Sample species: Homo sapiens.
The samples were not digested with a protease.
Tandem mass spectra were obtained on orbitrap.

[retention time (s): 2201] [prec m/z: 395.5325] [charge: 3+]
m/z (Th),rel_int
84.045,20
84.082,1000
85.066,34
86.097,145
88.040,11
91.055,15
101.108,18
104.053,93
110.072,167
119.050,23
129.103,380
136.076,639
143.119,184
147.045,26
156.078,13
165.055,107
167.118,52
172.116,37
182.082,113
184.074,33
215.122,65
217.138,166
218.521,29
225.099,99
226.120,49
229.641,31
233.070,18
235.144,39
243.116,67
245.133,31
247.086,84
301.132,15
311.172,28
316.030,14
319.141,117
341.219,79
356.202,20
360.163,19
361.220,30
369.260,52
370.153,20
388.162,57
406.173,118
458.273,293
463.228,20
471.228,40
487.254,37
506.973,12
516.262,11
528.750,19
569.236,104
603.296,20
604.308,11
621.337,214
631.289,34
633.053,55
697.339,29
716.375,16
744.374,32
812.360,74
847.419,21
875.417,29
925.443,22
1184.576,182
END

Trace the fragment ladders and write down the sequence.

The neutral mass is 1183.576 Da for the 3+ precursor at m/z 395.5325.

The y ions, taken from the C-terminus, build up from water plus a proton (19.018):
y1 182.082: +163.064 = Y
y2 319.141: +137.059 = H
y3 406.173: +87.032 = S
y4 569.236: +163.063 = Y
y5 697.339: +128.103 = K
y6 812.360: +115.021 = D
y7 925.443: +113.083 = L/I
From: last y ion; to: whole peptide (MH+); difference: 259.14 = perhaps K + M (order unknown)

Reading, N- to C-terminus: <259.14>LDKYSHY (unresolved stretches are given as masses). I and L are not distinguished.

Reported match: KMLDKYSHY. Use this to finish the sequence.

- KM: calculated 259.135, observed 259.14
Calculated mass 1183.570 Da; observed 1183.576 Da.

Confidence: 0.99
Identified fragments: imm(K-NH3) (84.082); imm(Y) (136.076); p (1184.576); imm(H) (110.072); imm(L/I) (86.097); y3 (406.173); y2 (319.141); y1 (182.082); y4 (569.236); imm(M) (104.053); y6 (812.360); b2-NH3 (243.116); y3-H2O (388.162); b4-NH3 (471.228); y5 (697.339); y7 (925.443); y7++ (463.228); b3-NH3 (356.202); y8++ (528.750); int(MLD) (360.163); a1 (101.108); y2-H2O (301.132); imm(D) (88.040)